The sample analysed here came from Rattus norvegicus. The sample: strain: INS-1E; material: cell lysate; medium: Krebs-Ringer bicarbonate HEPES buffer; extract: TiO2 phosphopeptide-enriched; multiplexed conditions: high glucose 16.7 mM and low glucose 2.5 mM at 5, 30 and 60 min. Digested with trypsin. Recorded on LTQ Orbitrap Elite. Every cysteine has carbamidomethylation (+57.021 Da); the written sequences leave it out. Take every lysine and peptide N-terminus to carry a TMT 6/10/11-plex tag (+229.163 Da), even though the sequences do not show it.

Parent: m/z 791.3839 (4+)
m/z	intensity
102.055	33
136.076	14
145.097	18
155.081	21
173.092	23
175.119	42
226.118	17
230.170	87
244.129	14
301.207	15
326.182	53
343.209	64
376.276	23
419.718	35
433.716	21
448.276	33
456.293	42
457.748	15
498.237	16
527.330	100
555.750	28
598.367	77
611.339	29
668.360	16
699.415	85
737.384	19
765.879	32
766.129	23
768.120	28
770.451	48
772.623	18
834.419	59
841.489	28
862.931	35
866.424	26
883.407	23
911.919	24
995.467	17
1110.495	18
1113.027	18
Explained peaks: 102.055: immonium E; 136.076: immonium Y; 145.097: internal-AT-CO; 155.081: internal-GP; 173.092: internal-AT; 175.119: y1; 226.118: internal-AAT-H2O; 230.170: tag ion; 244.129: internal-AAT; 301.207: b1; 326.182: y3-NH3; 343.209: y3; 448.276: b2; 456.293: y4; 527.330: y5; 598.367: y6; 611.339: b3; 668.360: b4; 699.415: y7; 737.384: b5-H3PO4; 770.451: y8; 834.419: b11-H3PO4++; 841.489: y9; 862.931: b12-H3PO4++; 866.424: b6-H3PO4; 883.407: b11++; 911.919: b12++; 995.467: b7-H3PO4; 1110.495: b8-H3PO4
Proposed peptide: AFYGS[Phospho]EEDEAKGPGSEEAATAALPAR (confidence 0.99)
Modified residues: phosphorylation on S5; Chemical formula: C128[13C]8H211N32[15N]2O50P; Monoisotopic mass: 3161.4960 Da; Error: +3.3 ppm; Neutral mass: 3161.506 Da; Stretches of unproven order: S5-K11, P13-E17, P24-A25